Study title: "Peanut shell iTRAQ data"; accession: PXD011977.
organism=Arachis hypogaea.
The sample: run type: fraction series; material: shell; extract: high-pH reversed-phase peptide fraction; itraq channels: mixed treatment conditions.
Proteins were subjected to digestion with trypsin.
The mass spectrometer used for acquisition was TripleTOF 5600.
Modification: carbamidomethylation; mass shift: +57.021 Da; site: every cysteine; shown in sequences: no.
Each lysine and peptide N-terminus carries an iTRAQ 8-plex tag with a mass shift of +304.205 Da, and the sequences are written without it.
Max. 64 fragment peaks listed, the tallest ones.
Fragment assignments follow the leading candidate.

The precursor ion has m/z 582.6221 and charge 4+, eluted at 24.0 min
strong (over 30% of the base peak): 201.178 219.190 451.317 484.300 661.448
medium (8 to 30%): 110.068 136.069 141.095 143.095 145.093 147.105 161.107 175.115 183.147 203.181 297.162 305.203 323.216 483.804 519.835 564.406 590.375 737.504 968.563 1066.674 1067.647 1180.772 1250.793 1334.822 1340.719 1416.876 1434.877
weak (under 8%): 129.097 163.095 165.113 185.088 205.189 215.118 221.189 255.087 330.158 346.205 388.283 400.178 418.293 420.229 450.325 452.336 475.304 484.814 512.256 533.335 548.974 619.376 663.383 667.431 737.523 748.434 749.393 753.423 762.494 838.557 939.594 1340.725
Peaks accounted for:
- 451.32: y1+
- 564.41: y2+
- 661.45: y3+
- 762.49: y4+
- 737.50: b1+
- 838.56: b2+
- 484.30: b3++
- 1066.67: b4+
- 590.38: b5++
- 1250.79: b6+
- 475.30: b3-H2O++
- 1334.82: b7-NH3+
- 667.43: b7-H2O++
- 1434.88: b8-H2O+
- 939.59: a3+
Suggested sequence: KTEVLATTITPLK [very high]
Calculated monoisotopic mass: 2326.4604 Da | Matched intensity: 41% | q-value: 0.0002 | Stretches of unproven order: T7-I9